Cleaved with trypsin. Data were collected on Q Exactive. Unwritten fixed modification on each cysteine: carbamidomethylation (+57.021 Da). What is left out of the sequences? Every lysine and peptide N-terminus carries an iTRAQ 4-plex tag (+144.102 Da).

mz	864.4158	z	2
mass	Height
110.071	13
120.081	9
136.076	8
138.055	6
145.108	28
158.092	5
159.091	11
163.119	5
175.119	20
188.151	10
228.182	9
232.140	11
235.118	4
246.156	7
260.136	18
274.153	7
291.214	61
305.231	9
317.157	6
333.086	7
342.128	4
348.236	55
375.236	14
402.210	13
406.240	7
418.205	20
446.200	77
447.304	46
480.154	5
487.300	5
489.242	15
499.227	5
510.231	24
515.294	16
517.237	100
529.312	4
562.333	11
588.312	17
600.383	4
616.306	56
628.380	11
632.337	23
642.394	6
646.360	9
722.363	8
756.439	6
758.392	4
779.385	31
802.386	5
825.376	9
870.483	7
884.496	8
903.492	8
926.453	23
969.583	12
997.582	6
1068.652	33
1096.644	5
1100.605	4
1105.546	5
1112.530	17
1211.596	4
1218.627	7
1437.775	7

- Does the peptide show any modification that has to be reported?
  No, none to report.

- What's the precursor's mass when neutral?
  Mass (neutral) 1726.817 Da, computed as (m/z − 1.00728) × 2.

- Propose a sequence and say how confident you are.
  DGEAVWFGCDVGK (99%)

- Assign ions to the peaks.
  y1 +K 291.214
y2 +G 348.236
y3 +V 447.304
y4 +D 562.333
y5 +C 722.363
y6 +G 779.385
y7 +F 926.453
y8 +W 1112.530
y9 +V 1211.596
b1 +D 260.136
b2 +G 317.157
b3 +E 446.200
b4 +A 517.237
b5 +V 616.306
b6 +W 802.386
b4-H2O 499.227
a1 232.140
a3 418.205
a4 489.242
a5 588.312
int GCD 333.086
int FGCD 480.154
Imm-F 120.081
Imm-W 159.091
intact tag 145.108

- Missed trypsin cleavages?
  Missed sites: 0.